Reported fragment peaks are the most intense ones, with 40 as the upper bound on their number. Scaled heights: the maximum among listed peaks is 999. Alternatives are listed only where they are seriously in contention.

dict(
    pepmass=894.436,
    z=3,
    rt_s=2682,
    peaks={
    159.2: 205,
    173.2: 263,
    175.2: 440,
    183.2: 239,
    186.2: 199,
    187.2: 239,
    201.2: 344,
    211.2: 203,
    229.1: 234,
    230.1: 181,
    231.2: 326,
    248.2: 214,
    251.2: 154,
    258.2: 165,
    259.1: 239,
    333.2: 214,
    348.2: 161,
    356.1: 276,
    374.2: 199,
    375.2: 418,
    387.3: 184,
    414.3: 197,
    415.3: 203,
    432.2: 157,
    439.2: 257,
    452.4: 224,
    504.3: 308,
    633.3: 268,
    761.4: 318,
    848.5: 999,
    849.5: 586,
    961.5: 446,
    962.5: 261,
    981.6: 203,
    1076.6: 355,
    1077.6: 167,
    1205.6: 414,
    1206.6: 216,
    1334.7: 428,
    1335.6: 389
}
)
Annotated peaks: y(7)+ (848.5), y(7)+ isotope (849.5), y(8)+ (961.5), y(1)+ (175.2), y(11)+ (1334.7), y(3)+ (375.2), y(10)+ (1205.6), y(11)+ isotope (1335.6), y(9)+ (1076.6), y(6)+ (761.4), y(4)+ (504.3), y(5)+ (633.3), y(8)+ isotope (962.5), b(2)-NH3+ (259.1), y(10)+ isotope (1206.6), a(2)+ (248.2), b(3)+ (333.2), b(9)-NH3+ (981.6), b(4)-NH3+ (415.3), b(4)-H2O+ (414.3), y(9)+ isotope (1077.6), b(2)-H2O+ (258.2), b(4)+ (432.2)
Best match: QFGVKPILDYSVEEDISQEEAER
Chance of being right: 0.99
Competing matches: none
Modified residues: none; Share of listed intensity explained: 66%; Protein's organism: Apis mellifera; Residues the ladder does not order: Q1-G3, K5-V12, A21-E22

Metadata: Sample organism: Apis mellifera. Sample details: material: hemocytes; extract: cell-surface tryptic shaving peptides. enzyme=trypsin. Instrument and fragmentation method: Orbitrap Exploris 240, HCD. MS2 resolution: low (0.5 m/z tolerance).